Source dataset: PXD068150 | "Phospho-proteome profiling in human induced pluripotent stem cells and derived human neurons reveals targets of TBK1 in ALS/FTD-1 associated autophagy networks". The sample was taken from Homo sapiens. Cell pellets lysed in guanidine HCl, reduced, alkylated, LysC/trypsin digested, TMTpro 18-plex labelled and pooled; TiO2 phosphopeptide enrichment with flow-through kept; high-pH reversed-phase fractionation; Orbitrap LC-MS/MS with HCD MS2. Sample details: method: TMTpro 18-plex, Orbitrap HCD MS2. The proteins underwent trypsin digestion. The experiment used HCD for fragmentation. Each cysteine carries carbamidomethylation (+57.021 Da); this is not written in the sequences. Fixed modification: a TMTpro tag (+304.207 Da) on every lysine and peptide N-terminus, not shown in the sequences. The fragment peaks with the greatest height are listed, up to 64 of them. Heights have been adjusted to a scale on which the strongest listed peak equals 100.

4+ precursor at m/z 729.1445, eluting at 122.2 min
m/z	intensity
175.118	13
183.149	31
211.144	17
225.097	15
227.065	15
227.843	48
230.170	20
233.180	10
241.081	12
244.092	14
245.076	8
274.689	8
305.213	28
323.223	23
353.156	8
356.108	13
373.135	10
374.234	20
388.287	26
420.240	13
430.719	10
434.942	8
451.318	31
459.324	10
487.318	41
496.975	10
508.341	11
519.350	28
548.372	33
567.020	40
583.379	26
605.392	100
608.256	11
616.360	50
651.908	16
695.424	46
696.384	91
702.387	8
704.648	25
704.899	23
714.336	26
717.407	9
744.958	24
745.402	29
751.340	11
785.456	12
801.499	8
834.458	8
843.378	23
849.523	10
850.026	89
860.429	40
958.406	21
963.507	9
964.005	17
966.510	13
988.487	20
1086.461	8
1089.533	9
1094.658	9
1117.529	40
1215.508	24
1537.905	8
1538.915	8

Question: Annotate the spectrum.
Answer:
y1 +K	451.318
y2 +G	508.341
y3 +P	605.392
y4 2+ +K	519.350
y5 2+ +Q	583.379
y6 2+ +H	651.908
y6 3+	434.942
y7 2+ +S	695.424
y8 2+ +V	744.958
y8 3+	496.975
y9 2+ +I	801.499
y10 2+ +P	850.026
y10 3+	567.020
b3 +S(ph)LE	714.336
b4 +E	843.378
b5 +D	958.406
b6 +Q	1086.461
b7 +E	1215.508
b2-H3PO4	487.318
b3-H3PO4	616.360
b4-H3PO4	745.402
b5-H3PO4	860.429
b6-H3PO4	988.487
b7-H3PO4	1117.529
parent-H3PO4 4+	704.648
internal PI-CO	183.149
internal PI	211.144
internal SH	225.097
internal ED-H2O	227.065
internal DQ	244.092
internal ED	245.076
internal SHQ	353.156
internal EDQ	373.135
internal SHQK	785.456
whole tag	305.213
parent-H3PO4 4+ iso1	704.899

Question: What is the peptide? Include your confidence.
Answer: S(ph)LEEDQEPIVSHQKPGK (99%)